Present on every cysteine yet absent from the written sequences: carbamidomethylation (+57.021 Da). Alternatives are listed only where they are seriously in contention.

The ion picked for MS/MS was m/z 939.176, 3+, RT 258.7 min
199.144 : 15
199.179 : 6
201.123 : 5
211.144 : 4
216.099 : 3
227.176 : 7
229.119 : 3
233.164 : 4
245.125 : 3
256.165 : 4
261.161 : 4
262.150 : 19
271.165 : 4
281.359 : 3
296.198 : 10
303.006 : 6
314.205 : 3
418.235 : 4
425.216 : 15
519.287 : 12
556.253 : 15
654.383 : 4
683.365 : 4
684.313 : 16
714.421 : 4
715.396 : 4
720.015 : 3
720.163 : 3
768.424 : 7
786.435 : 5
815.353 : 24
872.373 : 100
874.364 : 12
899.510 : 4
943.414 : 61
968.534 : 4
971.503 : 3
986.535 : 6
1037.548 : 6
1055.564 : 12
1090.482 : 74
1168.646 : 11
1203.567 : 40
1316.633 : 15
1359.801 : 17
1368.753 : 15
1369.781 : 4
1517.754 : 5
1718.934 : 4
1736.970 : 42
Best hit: VVGTGTSLALSSLLSLLLFAGMQMYSR
Match probability: 0.99
Lower-ranked matches: none found
PTMs: none; Monoisotopic mass: 2814.5024 Da; Intensity explained: 77%; Cleavages seen: 15 of 26; From protein: Dolichyl-diphosphooligosaccharide--protein glycosyltransferase subunit KCP2 (KRTCAP2, Q8N6L1); Protein positions: 2-28; Species: Homo sapiens; Residues whose order the peaks leave open: T4-L8, S11-L16, S26-R27
Fragment ions:
mz,ion
199.144,b2
199.179,int(LL-CO)
201.123,int(SL)
216.099,int(GTG)
227.176,int(LL)
233.164,int(LF-CO)
245.125,y2-NH3
256.165,b3
261.161,int(LF)
262.150,y2
296.198,int(SLL-H2O)
314.205,int(SLL)
425.216,y3
556.253,y4
684.313,y5
715.396,b8
768.424,b9-H2O
786.435,b9
815.353,y6
872.373,y7
899.510,b10
943.414,y8
968.534,b11-H2O
1055.564,b12-H2O
1090.482,y9
1168.646,b13-H2O
1203.567,y10
1316.633,y11
1368.753,b15-H2O

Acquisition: In terms of species, the sample is from Homo sapiens. Cleaved with trypsin. These are HCD spectra.